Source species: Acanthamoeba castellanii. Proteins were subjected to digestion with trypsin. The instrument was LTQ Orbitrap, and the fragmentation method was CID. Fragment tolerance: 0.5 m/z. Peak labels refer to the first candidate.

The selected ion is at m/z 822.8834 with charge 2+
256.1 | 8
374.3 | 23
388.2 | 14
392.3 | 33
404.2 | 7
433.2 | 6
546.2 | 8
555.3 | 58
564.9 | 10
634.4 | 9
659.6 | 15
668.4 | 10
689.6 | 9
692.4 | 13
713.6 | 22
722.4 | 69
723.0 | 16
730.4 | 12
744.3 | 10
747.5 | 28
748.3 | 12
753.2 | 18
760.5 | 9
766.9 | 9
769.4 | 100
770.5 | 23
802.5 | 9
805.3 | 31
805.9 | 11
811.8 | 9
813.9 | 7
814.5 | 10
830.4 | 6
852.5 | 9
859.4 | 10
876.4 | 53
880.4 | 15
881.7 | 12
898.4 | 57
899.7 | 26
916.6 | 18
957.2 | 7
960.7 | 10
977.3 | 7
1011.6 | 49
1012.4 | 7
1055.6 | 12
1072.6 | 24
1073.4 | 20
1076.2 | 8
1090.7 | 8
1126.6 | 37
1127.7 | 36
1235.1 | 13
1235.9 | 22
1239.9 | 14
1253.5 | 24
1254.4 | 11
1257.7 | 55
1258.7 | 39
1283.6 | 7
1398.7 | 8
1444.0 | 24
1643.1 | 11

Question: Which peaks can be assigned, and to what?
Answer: 769.4 is y7 | 722.4 is y12^2+ | 555.3 is y5 | 898.4 is y8 | 1257.7 is y11 | 876.4 is b7 | 1011.6 is y9 | 1258.7 is y11 iso1 | 1126.6 is y10 | 392.3 is y4 | 747.5 is b6 | 1253.5 is b10 | 374.3 is y4-H2O | 770.5 is y7 iso1 | 880.4 is y8-H2O | 388.2 is b3 | 748.3 is b6 iso1 | 730.4 is b6-NH3 | 1254.4 is b10 iso1 | 668.4 is y6 | 859.4 is b7-NH3 | 634.4 is b5 | 813.9 is p-H2O^2+ | 977.3 is b8 | 1012.4 is y9 iso1

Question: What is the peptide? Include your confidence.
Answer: SNWMDLETIYGSTK (confident)

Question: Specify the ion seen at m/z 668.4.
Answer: m/z 668.4 represents y6, namely the last 6 residues (IYGSTK), charge 1+.